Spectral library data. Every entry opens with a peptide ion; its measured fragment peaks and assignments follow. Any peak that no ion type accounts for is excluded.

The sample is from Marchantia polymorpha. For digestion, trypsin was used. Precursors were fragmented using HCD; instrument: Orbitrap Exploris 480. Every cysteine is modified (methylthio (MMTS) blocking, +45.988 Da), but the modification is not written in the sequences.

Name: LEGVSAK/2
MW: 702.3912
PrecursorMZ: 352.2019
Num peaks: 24
129.102 387 y1-H2O
130.086 168 y1-NH3
147.113 337 y1
157.097 119 int(GV)
187.071 85 int(EG)
200.140 76 y2-H2O
201.123 41 y2-NH3
215.139 834 a2
218.149 427 y2
226.118 111 int(GVS-H2O)
243.133 262 b2
244.128 123 int(GVS)
268.128 34 int(EGV-H2O)
286.139 38 int(EGV)
287.171 60 y3-H2O
288.157 31 y3-NH3
300.155 59 b3
305.181 729 y3
315.166 48 int(GVSA)
404.250 93 y4
443.261 34 y5-H2O
461.271 999 y5
572.303 240 y6-H2O
590.313 786 y6
Conf.: firm, 99%

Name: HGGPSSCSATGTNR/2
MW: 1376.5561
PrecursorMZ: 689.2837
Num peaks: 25
167.093 187 a2
175.119 96 y1
185.091 32 int(PS)
195.087 988 b2
234.098 279 b3-H2O
252.109 253 b3
272.135 26 y2-NH3
447.229 68 y4
505.213 27 b6-H2O
548.275 72 y5
563.733 71 y11^2+
592.245 30 y12^2+
619.313 71 y6
680.278 403 precursor-H2O^2+
706.345 98 y7
812.277 37 b9-H2O
855.343 211 y8
942.372 199 y9
1029.408 153 y10
1126.461 429 y11
1165.465 65 y12-H2O
1166.455 66 y12-NH3
1183.480 767 y12
1222.490 65 y13-H2O
1240.502 999 y13
Conf.: firm, 99%

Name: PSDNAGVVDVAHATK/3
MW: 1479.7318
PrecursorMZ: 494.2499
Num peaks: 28
129.102 287 y1-H2O
130.086 151 y1-NH3
147.113 215 y1
157.097 174 a2
185.092 113 b2
186.087 113 int(NA)
187.107 168 int(VD-CO)
209.103 300 int(AH)
215.102 212 int(VD)
280.140 127 int(AHA)
300.118 165 b3
319.197 203 y3
414.161 346 b4
423.198 214 int(DVAH)
456.255 356 y4
485.198 217 b5
524.209 110 b6-H2O
525.193 565 b6-NH3
527.292 481 y5
542.219 416 b6
613.292 278 a7
624.261 270 b7-NH3
626.361 368 y6
641.288 295 b7
741.388 999 y7
840.455 531 y8
855.382 106 b9
996.545 152 y10
Conf.: firm, 99%